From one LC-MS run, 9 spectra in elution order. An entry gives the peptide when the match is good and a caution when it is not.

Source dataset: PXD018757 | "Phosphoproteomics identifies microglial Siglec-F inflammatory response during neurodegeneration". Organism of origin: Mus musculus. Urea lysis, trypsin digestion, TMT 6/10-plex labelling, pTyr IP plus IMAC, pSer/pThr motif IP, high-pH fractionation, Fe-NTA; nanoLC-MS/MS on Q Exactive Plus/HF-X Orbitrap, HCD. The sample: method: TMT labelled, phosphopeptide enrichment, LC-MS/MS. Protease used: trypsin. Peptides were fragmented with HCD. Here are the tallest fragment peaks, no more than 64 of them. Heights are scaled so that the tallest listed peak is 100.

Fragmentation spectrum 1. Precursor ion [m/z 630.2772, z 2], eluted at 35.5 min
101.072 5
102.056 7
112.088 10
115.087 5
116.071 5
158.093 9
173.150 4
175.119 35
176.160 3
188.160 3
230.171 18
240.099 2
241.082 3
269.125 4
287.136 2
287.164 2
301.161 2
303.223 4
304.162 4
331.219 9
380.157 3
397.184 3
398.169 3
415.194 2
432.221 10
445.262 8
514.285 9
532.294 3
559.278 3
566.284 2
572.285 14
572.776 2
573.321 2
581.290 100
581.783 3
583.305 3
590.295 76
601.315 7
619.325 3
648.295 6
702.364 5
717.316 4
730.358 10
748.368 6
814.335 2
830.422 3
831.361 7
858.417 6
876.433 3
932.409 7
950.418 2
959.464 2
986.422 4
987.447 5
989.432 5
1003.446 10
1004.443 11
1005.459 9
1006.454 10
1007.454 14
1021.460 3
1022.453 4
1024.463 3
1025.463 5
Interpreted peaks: [(175.119, "y1"), (304.162, "y2"), (432.221, "y3"), (648.295, "y5"), (331.219, "b1"), (445.262, "b2"), (158.093, "y1-NH3"), (287.136, "y2-NH3"), (415.194, "y3-NH3"), (717.316, "y6-H3PO4"), (831.361, "y7-H3PO4"), (514.285, "b3-H3PO4"), (601.315, "b4-H3PO4"), (730.358, "b5-H3PO4"), (858.417, "b6-H3PO4"), (303.223, "a1"), (581.290, "prec-H3PO4²⁺"), (101.072, "immonium Q"), (102.056, "immonium E"), (112.088, "immonium R-NH3"), (230.171, "cleaved tag")]
Top candidate: (tmt)-TNS(ph)SEQER
Assignment confidence: moderate, 75%
Close rivals: (tmt)-TNSS(ph)EQER (very low, 25%)
Protein's organism: Mus musculus

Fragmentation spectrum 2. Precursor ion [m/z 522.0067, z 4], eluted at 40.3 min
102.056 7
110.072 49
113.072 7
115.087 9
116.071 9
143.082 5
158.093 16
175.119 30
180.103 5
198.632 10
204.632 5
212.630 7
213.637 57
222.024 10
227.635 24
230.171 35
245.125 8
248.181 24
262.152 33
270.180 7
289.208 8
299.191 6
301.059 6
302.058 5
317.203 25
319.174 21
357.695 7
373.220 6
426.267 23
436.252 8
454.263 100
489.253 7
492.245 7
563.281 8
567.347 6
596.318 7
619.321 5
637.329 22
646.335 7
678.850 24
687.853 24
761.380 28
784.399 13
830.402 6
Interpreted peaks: [(175.119, "y1"), (262.152, "y2"), (492.245, "y4"), (563.281, "y5"), (761.380, "y7"), (317.203, "b1"), (454.263, "b2"), (227.635, "b2²⁺"), (567.347, "b3"), (357.695, "b4²⁺"), (158.093, "y1-NH3"), (245.125, "y2-NH3"), (830.402, "y8-H3PO4"), (637.329, "y12-H3PO4²⁺"), (436.252, "b2-H2O"), (289.208, "a1"), (426.267, "a2"), (102.056, "immonium E"), (110.072, "immonium H"), (230.171, "cleaved tag")]
Top candidate: (tmt)-SHLM(ox)STVRS(ph)PTATESR
Assignment confidence: moderate, 75%
Close rivals: (tmt)-SHLM(ox)S(ph)TVRSPTATESR (very low, 10%); (tmt)-SHLM(ox)ST(ph)VRSPTATESR (very low, 10%)
Protein's organism: Mus musculus

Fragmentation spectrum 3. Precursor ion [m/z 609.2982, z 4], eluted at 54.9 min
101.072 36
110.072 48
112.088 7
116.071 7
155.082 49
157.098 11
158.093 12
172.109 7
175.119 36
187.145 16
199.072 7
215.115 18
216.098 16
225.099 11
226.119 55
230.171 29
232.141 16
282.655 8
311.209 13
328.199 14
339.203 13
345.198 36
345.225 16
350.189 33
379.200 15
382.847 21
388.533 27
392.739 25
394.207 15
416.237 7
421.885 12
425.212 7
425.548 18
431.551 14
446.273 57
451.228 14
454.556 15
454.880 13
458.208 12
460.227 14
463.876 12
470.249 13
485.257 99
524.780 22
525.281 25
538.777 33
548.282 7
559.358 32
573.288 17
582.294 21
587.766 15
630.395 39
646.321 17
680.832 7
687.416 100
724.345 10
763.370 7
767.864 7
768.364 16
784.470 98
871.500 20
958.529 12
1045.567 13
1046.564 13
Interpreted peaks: [(175.119, "y1"), (232.141, "y2"), (345.225, "y3"), (446.273, "y4"), (559.358, "y5"), (630.395, "y6"), (687.416, "y7"), (784.470, "y8"), (392.739, "y8²⁺"), (871.500, "y9"), (958.529, "y10"), (1045.567, "y11"), (345.198, "b1"), (416.237, "b2"), (587.766, "b9²⁺"), (463.876, "b11³⁺"), (158.093, "y1-NH3"), (215.115, "y2-NH3"), (328.199, "y3-NH3"), (485.257, "b3-H3PO4"), (470.249, "b8-H3PO4²⁺"), (538.777, "b9-H3PO4²⁺"), (582.294, "b10-H3PO4²⁺"), (646.321, "b11-H3PO4²⁺"), (155.082, "PG internal"), (216.098, "SQ internal"), (225.099, "SH internal"), (226.119, "PGA internal"), (339.203, "PGAL internal"), (101.072, "immonium Q"), (110.072, "immonium H"), (112.088, "immonium R-NH3"), (230.171, "cleaved tag"), (1046.564, "y11 iso1")]
Top candidate: (tmt)-DAS(ph)PGRGSHSQSSSPGALTLGR
Assignment confidence: very high, 98%
Modified residues: a TMT 6/10/11-plex tag on the N-terminus and phosphorylation on S3 | Theoretical neutral mass: 2433.1601 Da | Precursor error: +1.5 ppm | Cleavages seen: 14 of 21 | Protein's organism: Mus musculus | Residues the ladder does not order: S3-H9, S10-Q11

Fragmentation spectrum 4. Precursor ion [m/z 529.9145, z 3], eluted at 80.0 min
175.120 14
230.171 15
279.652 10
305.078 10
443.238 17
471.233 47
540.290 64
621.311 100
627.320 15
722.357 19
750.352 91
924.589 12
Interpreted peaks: [(175.120, "y1"), (621.311, "b3"), (750.352, "b4"), (443.238, "y4-H3PO4"), (540.290, "y5-H3PO4"), (627.320, "y6-H3PO4"), (722.357, "a4"), (230.171, "cleaved tag")]
Top candidate: (tmt)-EFDELSPS(ph)AQR
Assignment confidence: moderate, 75%
Close rivals: (tmt)-EFDELS(ph)PSAQR (very low, 20%)
Protein's organism: Mus musculus

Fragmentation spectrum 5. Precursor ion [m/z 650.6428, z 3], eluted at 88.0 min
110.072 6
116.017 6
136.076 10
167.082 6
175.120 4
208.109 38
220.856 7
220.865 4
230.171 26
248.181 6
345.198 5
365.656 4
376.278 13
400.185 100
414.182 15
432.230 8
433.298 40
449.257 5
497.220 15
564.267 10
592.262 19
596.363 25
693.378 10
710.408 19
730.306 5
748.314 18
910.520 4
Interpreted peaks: [(376.278, "y1"), (433.298, "y2"), (596.363, "y3"), (710.408, "y4"), (910.520, "y6"), (345.198, "b1"), (432.230, "b2"), (592.262, "b3"), (693.378, "y4-NH3"), (748.314, "b5-H3PO4"), (564.267, "a3"), (136.076, "immonium Y"), (230.171, "cleaved tag")]
Top candidate: (tmt)-DSC(cam)SS(ph)PPSLNYGK(tmt)
Assignment confidence: moderate, 75%
Close rivals: (tmt)-DSC(cam)S(ph)SPPSLNYGK(tmt) (very low, 20%)
Protein's organism: Mus musculus

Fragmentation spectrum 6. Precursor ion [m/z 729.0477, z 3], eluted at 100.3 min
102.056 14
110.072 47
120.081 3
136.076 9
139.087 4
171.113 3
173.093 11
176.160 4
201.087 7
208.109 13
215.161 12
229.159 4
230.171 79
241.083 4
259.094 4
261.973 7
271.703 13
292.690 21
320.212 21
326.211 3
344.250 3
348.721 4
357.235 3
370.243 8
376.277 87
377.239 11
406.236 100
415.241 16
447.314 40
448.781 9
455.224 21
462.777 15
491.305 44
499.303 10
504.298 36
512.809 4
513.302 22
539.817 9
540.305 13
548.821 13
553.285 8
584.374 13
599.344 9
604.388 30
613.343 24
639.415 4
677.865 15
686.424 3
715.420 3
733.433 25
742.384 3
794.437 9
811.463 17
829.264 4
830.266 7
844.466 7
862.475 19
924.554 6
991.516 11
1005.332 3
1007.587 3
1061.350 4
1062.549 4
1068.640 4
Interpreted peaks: [(376.277, "y1"), (491.305, "y2"), (604.388, "y3"), (733.433, "y4"), (862.475, "y5"), (991.516, "y6"), (1062.549, "y7"), (229.159, "b2²⁺"), (455.224, "b6²⁺"), (715.420, "y4-H2O"), (844.466, "y5-H2O"), (639.415, "b4-H3PO4"), (320.212, "b4-H3PO4²⁺"), (348.721, "b5-H3PO4²⁺"), (811.463, "b6-H3PO4"), (406.236, "b6-H3PO4²⁺"), (924.554, "b7-H3PO4"), (462.777, "b7-H3PO4²⁺"), (513.302, "b8-H3PO4²⁺"), (553.285, "b8-H2O²⁺"), (548.821, "b9-H3PO4²⁺"), (613.343, "b10-H3PO4²⁺"), (677.865, "b11-H3PO4²⁺"), (742.384, "b12-H3PO4²⁺"), (173.093, "TA internal"), (201.087, "AE internal"), (241.083, "EE-H2O internal"), (259.094, "EE internal"), (102.056, "immonium E"), (230.171, "cleaved tag")]
Top candidate: (tmt)-RAIS(ph)GDLTAEEELDK(tmt)
Assignment confidence: very high, 99%
Modified residues: a TMT 6/10/11-plex tag on the N-terminus, phosphorylation on S4 and a TMT 6/10/11-plex tag on K15 | Theoretical neutral mass: 2184.1081 Da | Precursor error: +6.0 ppm | Cleavages seen: 9 of 14 | Protein's organism: Mus musculus | Residues the ladder does not order: R1-A2, I3-D6, L7-T8

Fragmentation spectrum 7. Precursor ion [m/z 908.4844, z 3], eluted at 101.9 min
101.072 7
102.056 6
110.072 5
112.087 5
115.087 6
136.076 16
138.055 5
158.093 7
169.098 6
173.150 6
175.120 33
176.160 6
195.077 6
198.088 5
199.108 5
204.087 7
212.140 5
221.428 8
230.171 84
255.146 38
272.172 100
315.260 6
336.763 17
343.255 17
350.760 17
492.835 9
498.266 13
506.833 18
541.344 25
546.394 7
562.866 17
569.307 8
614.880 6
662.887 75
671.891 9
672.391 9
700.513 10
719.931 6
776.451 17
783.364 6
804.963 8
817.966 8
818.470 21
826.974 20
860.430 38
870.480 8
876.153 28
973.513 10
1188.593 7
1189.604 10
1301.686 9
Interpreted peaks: [(175.120, "y1"), (272.172, "y2"), (498.266, "y4"), (569.307, "y5"), (860.430, "y7"), (973.513, "y8"), (1188.593, "y10"), (1301.686, "y11"), (343.255, "b1"), (700.513, "b2"), (350.760, "b2²⁺"), (506.833, "b5²⁺"), (158.093, "y1-NH3"), (255.146, "y2-NH3"), (541.344, "b6-H3PO4²⁺"), (662.887, "b9-H3PO4²⁺"), (776.451, "b11-H3PO4²⁺"), (826.974, "b12-H3PO4²⁺"), (315.260, "a1"), (169.098, "AP internal"), (101.072, "immonium Q"), (102.056, "immonium E"), (112.087, "immonium R-NH3"), (136.076, "immonium Y"), (230.171, "cleaved tag")]
Top candidate: (tmt)-IK(tmt)PSQS(ph)AGDINTIYQAPEPR
Assignment confidence: high, 95%
Modified residues: a TMT 6/10/11-plex tag on the N-terminus, a TMT 6/10/11-plex tag on K2 and phosphorylation on S6 | Theoretical neutral mass: 2722.4097 Da | Precursor error: +8.0 ppm | Cleavages seen: 11 of 19 | Protein's organism: Mus musculus | Residues the ladder does not order: P3-Q5, S6-D9, N11-T12, Y14-Q15, P17-E18

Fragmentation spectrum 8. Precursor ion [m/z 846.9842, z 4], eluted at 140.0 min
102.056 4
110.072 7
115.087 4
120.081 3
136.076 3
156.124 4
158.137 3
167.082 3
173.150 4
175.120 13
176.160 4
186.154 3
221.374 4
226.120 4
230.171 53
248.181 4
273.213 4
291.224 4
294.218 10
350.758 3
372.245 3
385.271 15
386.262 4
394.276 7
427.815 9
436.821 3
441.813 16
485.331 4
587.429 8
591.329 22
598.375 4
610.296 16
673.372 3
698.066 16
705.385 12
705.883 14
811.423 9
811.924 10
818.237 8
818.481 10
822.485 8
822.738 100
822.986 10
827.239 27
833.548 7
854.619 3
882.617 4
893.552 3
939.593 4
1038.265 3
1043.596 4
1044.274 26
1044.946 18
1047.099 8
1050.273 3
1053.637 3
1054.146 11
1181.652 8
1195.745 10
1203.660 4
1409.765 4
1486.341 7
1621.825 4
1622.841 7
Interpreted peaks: [(175.120, "y1"), (610.296, "y5"), (1181.652, "y8"), (591.329, "y8²⁺"), (1409.765, "y10"), (705.385, "y10²⁺"), (811.423, "y12²⁺"), (698.066, "y14³⁺"), (587.429, "b1"), (294.218, "b1²⁺"), (350.758, "b2²⁺"), (385.271, "b3-H3PO4²⁺"), (882.617, "b4-H3PO4"), (441.813, "b4-H3PO4²⁺"), (1195.745, "b7-H3PO4"), (598.375, "b7-H3PO4²⁺"), (833.548, "b9-H3PO4²⁺"), (939.593, "b11-H3PO4²⁺"), (1053.637, "b13-H3PO4²⁺"), (822.485, "prec-H3PO4⁴⁺"), (120.081, "immonium F"), (230.171, "cleaved tag"), (705.883, "y10²⁺ iso1"), (811.924, "y12²⁺ iso1")]
Top candidate: (tmt)-K(tmt)LS(ph)LPTDLK(tmt)PDLDVK(tmt)DNSFSR
Assignment confidence: very high, 98%
Modified residues: a TMT 6/10/11-plex tag on the N-terminus, a TMT 6/10/11-plex tag on K1, phosphorylation on S3, a TMT 6/10/11-plex tag on K9 and a TMT 6/10/11-plex tag on K15 | Theoretical neutral mass: 3383.8877 Da | Precursor error: +5.9 ppm | Cleavages seen: 8 of 20 | Protein's organism: Mus musculus | Residues the ladder does not order: S3-D7, L8-K9, P10-D11, L12-D13, V14-D16, N17-S20

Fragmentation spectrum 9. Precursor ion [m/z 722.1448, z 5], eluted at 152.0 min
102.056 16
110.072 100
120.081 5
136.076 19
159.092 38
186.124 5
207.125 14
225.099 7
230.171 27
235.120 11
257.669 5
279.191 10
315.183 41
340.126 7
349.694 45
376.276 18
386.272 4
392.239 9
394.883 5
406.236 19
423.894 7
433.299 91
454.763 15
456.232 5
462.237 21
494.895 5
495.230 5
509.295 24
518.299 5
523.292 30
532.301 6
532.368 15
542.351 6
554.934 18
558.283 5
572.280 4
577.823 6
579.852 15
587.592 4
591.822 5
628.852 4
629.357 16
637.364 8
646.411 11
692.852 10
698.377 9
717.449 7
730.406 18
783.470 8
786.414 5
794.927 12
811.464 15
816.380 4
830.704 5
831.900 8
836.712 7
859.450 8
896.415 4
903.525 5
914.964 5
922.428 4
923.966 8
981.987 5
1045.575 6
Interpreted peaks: [(376.276, "y1"), (433.299, "y2"), (532.368, "y3"), (646.411, "y4"), (717.449, "y5"), (903.525, "y6"), (579.852, "y8²⁺"), (637.364, "y9²⁺"), (730.406, "y10²⁺"), (794.927, "y11²⁺"), (859.450, "y12²⁺"), (923.966, "y13²⁺"), (386.272, "b1"), (257.669, "b2²⁺"), (629.357, "b3"), (315.183, "b3²⁺"), (572.280, "b7²⁺"), (494.895, "b10³⁺"), (587.592, "b12³⁺"), (628.852, "y9-NH3²⁺"), (786.414, "y11-NH3²⁺"), (914.964, "y13-H2O²⁺"), (698.377, "b4-H3PO4"), (349.694, "b4-H3PO4²⁺"), (811.464, "b5-H3PO4"), (406.236, "b5-H3PO4²⁺"), (454.763, "b6-H3PO4²⁺"), (1045.575, "b7-H3PO4"), (523.292, "b7-H3PO4²⁺"), (591.822, "b8-H3PO4²⁺"), (692.852, "b10-H3PO4²⁺"), (831.900, "b12-H3PO4²⁺"), (896.415, "b13-H3PO4²⁺"), (207.125, "PH-CO internal"), (225.099, "HS internal"), (235.120, "PH internal"), (340.126, "HSD internal"), (102.056, "immonium E"), (110.072, "immonium H"), (136.076, "immonium Y"), (159.092, "immonium W"), (230.171, "cleaved tag"), (495.230, "b10³⁺ iso1")]
Top candidate: (tmt)-RQDS(ph)IPHHSDYDEEEWDRVWANVGK(tmt)
Assignment confidence: very high, 99%
Modified residues: a TMT 6/10/11-plex tag on the N-terminus, phosphorylation on S4 and a TMT 6/10/11-plex tag on K25 | Theoretical neutral mass: 3605.6731 Da | Precursor error: +4.0 ppm | Cleavages seen: 17 of 24 | Protein's organism: Mus musculus | Residues the ladder does not order: S4-H7, H8-D10, Y11-D12, R18-V19